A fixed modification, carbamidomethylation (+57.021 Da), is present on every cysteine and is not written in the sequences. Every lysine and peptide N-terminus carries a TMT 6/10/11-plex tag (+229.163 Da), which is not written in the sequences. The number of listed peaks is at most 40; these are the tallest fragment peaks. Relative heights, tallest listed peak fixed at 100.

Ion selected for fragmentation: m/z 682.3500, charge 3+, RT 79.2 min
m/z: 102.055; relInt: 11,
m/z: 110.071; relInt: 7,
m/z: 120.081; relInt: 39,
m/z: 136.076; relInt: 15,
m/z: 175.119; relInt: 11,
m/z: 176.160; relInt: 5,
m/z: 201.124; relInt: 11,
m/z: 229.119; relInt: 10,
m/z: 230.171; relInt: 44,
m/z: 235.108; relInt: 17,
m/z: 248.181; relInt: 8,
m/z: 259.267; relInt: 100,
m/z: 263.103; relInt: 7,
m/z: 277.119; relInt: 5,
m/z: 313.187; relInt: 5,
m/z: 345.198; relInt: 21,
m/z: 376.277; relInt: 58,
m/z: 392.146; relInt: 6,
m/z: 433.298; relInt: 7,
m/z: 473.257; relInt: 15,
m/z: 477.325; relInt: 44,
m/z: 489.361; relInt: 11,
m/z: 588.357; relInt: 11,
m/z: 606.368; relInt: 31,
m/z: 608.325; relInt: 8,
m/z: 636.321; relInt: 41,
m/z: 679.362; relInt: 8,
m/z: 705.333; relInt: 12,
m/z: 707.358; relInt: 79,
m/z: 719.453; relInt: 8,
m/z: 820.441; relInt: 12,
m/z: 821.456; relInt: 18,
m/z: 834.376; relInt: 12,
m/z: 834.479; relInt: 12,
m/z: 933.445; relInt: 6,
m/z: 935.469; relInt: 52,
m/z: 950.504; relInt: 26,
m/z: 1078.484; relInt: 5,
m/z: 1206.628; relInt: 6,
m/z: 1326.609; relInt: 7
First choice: DGAYAIDFEDLETK
Match confidence: high, 90%
Competing matches: n/a
Modifications: only the fixed ones; Calculated mass: 2044.0406 Da; Precursor error: -6.1 ppm; Matched intensity: 71%; Bonds covered: 11 of 13; Protein match: Cystathionine beta-lyase PatB (patB, Q08432); Measured neutral mass: 2044.028 Da; Stretches of unproven order: G2-A3, F8-E9
Fragment matches:
376.28: y1
477.33: y2
606.37: y3
719.45: y4
834.48: y5
345.20: b1
473.26: b3
636.32: b4
707.36: b5
820.44: b6
935.47: b7
1326.61: b10
588.36: y3-H2O
608.33: a4
679.36: a5
201.12: internal ID-CO
229.12: internal ID
235.11: internal AY
263.10: internal DF
277.12: internal FE
392.15: internal DFE
102.06: imm. E
120.08: imm. F
136.08: imm. Y
230.17: cleaved tag

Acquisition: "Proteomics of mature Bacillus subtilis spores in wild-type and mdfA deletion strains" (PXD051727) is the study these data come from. The sample was sourced from Bacillus subtilis PY79. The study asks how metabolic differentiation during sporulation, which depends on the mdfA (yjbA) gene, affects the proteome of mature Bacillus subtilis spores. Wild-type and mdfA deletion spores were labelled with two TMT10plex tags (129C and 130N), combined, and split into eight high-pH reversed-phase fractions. Conditions of this sample: strain: PY79; material: mature spores; extract: high pH reversed-phase peptide fraction; fraction: 1. The digesting enzyme was trypsin. Instrument used: Orbitrap Fusion.